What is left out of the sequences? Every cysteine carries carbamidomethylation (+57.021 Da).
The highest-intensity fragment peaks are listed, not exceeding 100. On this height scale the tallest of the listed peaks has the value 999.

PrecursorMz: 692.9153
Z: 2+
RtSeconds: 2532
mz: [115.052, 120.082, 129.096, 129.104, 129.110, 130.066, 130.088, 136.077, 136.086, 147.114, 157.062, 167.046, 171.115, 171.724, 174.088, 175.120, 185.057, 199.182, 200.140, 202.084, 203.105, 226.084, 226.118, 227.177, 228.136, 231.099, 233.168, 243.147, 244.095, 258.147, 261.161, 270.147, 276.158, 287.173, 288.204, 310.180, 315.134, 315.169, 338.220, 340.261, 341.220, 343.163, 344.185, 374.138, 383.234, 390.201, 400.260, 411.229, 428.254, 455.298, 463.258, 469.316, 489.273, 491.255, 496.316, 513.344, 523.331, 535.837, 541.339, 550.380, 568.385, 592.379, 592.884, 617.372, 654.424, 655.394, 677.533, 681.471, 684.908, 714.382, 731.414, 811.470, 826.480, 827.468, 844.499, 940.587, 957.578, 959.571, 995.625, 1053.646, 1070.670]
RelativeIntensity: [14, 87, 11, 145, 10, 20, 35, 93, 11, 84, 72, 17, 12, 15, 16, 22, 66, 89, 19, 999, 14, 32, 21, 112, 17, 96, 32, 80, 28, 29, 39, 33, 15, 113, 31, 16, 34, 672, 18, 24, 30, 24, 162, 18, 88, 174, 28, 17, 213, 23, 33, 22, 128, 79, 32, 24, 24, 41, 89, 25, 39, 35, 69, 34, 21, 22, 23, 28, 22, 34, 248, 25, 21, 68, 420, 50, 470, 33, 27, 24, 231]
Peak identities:
ion	m/z
y1	147.114
y2	276.158
y3	390.201
y4	489.273
y5	617.372
y6	731.414
y7	844.499
y8	957.578
y9	1070.670
y9(2+)	535.837
y10(2+)	592.379
b2	202.084
b3	315.169
b4	428.254
b5	541.339
b6	654.424
b9	995.625
y1-H2O	129.104
y1-NH3	130.088
y2-H2O	258.147
y6-NH3	714.382
y7-H2O	826.480
y7-NH3	827.468
y9-NH3	1053.646
b2-NH3	185.057
b4-NH3	411.229
b5-H2O	523.331
a2	174.088
a3	287.173
a4	400.260
a5	513.344
int(IL-CO)	199.182
int(NI-CO)	200.140
int(NE-H2O)	226.084
int(IL)	227.177
int(NI)	228.136
int(NK)	243.147
int(NE)	244.095
int(ILL)	340.261
int(NIL)	341.220
int(VNE)	343.163
int(INKV)	455.298
int(LINK)	469.316
Call: SNILLINKVNEK
Probability correct: 99%
Modified residues: none; Chemical formula: C61H109N17O19; Monoisotopic mass: 1383.8086 Da; Mass error: +5.4 ppm; Explained intensity: 77%; Bond coverage: 10 of 11; Source protein: Guanine deaminase (GDA, Q9Y2T3); Observed mass: 1383.816 Da

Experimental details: Material from Homo sapiens was analysed. Fragmentation: HCD.